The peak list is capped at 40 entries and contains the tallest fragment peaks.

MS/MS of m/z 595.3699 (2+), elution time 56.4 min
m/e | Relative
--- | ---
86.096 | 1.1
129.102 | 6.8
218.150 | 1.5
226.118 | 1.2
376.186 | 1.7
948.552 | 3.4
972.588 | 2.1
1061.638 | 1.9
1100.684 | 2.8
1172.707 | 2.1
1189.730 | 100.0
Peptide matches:
  KLFDLLNKKA | 90%
Mods: none
Elemental formula: C56H96N14O14
Mass error: +1.9 ppm
Intensity explained: 91%
Cleavages seen: 4 of 9
From protein: Kinesin-like protein KIF2C (KIF2C, Q99661)
Location: 408-417
Protein's organism: Homo sapiens
Assignments: 86.10 = Imm-L/I; 218.15 = y2; 948.55 = y8; 972.59 = b8; 1061.64 = y9; 1100.68 = b9; 1189.73 = prec

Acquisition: Sample organism: Homo sapiens. Experimental condition: run type: fraction series; strain: SK-N-MC expressing HLA-A*02:01; material: cells; health: Ewing sarcoma; treatment: untreated; extract: HLA class I peptides (bb7.2 immunoprecipitation); fraction: 3. The peptides were analyzed without enzymatic digestion. Which instrument? Orbitrap Fusion.